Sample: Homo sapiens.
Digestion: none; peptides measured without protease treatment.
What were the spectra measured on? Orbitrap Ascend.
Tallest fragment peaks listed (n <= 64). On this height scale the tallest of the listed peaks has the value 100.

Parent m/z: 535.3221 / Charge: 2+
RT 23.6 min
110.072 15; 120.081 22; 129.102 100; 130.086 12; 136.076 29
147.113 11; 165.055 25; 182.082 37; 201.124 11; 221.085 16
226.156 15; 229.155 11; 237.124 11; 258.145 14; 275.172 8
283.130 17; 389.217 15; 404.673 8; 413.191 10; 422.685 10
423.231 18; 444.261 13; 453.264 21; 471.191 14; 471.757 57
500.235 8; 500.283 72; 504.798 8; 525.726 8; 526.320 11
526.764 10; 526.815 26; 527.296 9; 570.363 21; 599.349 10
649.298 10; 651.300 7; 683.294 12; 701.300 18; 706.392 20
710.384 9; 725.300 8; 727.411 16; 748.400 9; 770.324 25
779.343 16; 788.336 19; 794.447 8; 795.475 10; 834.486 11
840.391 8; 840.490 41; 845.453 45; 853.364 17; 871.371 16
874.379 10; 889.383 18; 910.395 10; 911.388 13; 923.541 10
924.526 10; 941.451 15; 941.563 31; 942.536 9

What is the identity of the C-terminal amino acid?
Lysine (K)

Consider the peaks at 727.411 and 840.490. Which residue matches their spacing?
Observed 113.079, residue mass 113.084, matched to leucine or isoleucine (L/I).

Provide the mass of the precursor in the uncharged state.
1068.630 Da; that is (m/z − 1.00728) times 2.

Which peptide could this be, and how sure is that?
KTIQVPQQK
Reliability: 0.99

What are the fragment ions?
y1-H2O = 129.102; y4 = 500.283; y7 = 840.490; p-NH3++ = 526.815; b8-H2O++ = 453.264; b5 = 570.363; y6 = 727.411; y2-NH3 = 258.145; y1-NH3 = 130.086; p-H2O++ = 526.320; y1 = 147.113; b8 = 923.541; b7 = 795.475; y8-NH3 = 924.526; y5 = 599.349; y6-NH3 = 710.384; y2 = 275.172
Likely also present: FQHSSNSTY (2+), giving y1 = 182.082; y2 = 283.130; b3 = 413.191; b6 = 701.300; b7 = 788.336; b8 = 889.383